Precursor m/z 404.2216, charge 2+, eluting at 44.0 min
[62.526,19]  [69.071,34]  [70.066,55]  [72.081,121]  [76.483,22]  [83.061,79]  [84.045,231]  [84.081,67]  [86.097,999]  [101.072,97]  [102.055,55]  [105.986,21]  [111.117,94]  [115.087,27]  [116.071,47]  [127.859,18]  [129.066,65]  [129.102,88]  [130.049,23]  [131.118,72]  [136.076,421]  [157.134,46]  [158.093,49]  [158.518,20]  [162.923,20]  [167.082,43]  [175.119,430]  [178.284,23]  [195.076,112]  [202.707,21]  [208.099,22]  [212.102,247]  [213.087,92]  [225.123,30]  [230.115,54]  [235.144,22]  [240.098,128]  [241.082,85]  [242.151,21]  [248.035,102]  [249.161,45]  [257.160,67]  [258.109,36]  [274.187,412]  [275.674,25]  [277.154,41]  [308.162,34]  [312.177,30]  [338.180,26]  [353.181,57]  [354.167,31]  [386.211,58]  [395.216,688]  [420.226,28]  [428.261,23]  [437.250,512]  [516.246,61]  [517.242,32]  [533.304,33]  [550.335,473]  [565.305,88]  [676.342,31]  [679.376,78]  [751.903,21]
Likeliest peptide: EAGLYVR
Certainty: 0.95
Molecular formula: C36H58N10O11
Precursor error: -0.0 ppm
Cleavages seen: 4 of 6
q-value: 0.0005
Precursor neutral mass: 806.429 Da
Order taken from the database: E1-G3
Interpreted peaks:
| m/z | ion |
|---|---|
| 175.119 | y1 |
| 274.187 | y2 |
| 437.250 | y3 |
| 550.335 | y4 |
| 275.674 | y4^2+ |
| 258.109 | b3 |
| 158.093 | y1-NH3 |
| 257.160 | y2-NH3 |
| 420.226 | y3-NH3 |
| 533.304 | y4-NH3 |
| 240.098 | b3-H2O |
| 353.181 | b4-H2O |
| 516.246 | b5-H2O |
| 102.055 | a1 |
| 230.115 | a3 |
| 395.216 | precursor-H2O^2+ |
| 101.072 | AG-CO internal |
| 129.066 | AG internal |
| 242.151 | AGL internal |
| 249.161 | LY-CO internal |
| 277.154 | LY internal |
| 72.081 | Imm-V |
| 84.045 | Imm-E-H2O |
| 86.097 | Imm-L/I |
| 136.076 | Imm-Y |

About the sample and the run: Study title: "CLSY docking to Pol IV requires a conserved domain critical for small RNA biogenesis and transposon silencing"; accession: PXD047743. Sample species: Arabidopsis thaliana. Immunoprecipitation and mass spectrometry of Pol IV complexes from Arabidopsis flowers. NRPD1-3xFLAG variants (wild type, CYC to AAA, YPMF to AAAA) were expressed in nrpd1-3 mutants to test association with CLSY proteins. Non-transgenic wild type controls were used for CLSY IPs. Flower tissue immunoprecipitation, methanol/ammonium acetate precipitation, reduction, alkylation, trypsin digestion; Easy-nanoLC-1000 coupled to Q-Exactive Plus, data-dependent acquisition, 160 min gradient. Sample details: material: flowers, immunoprecipitated. Proteins were cut into peptides with trypsin.